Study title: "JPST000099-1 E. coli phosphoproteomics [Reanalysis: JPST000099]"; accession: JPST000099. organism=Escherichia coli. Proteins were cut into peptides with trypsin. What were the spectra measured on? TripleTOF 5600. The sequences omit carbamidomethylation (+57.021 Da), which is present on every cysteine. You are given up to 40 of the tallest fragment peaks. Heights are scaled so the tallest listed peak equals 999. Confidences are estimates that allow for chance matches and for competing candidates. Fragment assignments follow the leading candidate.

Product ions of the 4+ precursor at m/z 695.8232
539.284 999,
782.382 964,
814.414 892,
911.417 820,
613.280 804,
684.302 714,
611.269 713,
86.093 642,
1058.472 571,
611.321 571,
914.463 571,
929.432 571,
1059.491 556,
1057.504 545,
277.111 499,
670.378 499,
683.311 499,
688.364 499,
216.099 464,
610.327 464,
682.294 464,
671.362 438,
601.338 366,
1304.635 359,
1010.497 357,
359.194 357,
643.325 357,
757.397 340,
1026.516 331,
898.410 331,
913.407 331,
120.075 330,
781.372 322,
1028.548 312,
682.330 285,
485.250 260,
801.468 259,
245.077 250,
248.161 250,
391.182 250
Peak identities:
| m/z | ion |
|---|---|
| 248.161 | y2 |
| 359.194 | y3-NH3 |
| 539.284 | y4 |
| 601.338 | b5 |
| 610.327 | y5 |
| 688.364 | b6 |
| 757.397 | y6 |
| 814.414 | y7 |
| 911.417 | y8-H2O |
| 929.432 | y8 |
What it could be:
  QYPIVSIEDGLDESDW[Trp->Kynurenin]DGFAYQTK (less likely)